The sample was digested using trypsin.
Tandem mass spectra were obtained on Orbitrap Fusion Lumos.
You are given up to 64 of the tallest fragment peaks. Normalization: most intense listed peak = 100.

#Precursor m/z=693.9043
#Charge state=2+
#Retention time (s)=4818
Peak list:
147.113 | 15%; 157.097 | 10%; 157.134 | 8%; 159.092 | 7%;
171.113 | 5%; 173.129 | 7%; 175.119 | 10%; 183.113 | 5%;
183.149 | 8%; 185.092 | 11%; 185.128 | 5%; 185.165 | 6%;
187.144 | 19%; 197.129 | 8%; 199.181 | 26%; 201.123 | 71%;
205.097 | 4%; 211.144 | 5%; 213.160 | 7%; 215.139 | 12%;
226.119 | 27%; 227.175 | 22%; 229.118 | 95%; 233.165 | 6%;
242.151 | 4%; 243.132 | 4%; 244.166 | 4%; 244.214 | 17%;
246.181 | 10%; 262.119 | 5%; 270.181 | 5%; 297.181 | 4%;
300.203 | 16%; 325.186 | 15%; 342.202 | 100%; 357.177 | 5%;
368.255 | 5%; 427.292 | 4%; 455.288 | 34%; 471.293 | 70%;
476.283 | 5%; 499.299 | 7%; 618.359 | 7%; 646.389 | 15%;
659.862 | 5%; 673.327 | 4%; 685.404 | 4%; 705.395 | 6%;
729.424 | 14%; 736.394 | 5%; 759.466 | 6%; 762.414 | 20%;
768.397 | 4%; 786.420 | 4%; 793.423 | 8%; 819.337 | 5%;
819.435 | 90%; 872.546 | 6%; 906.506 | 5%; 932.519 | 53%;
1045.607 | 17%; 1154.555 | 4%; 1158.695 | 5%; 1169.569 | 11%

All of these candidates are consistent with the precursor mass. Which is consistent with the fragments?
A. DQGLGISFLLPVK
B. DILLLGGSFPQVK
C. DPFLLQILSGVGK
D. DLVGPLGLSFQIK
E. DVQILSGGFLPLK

Result: B, DILLLGGSFPQVK. Counting the matched b and y ions gives 2 for A, 13 for B, 1 for C, 3 for D and 1 for E.

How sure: almost certain, 99%
Fragment ions: b(3) 342.202; b(2) 229.118; y(8) 819.435; a(2) 201.123; y(4) 471.293; y(9) 932.519; b(4) 455.288; internal PQ 226.119; internal IL-CO 199.181; internal IL 227.175; y(7) 762.414; y(10) 1045.607; y(1) 147.113; internal PQV 325.186; y(2) 246.181; y(5) 618.359; y(6) 705.395; internal LG 171.113; y(11) 1158.695; a(4) 427.292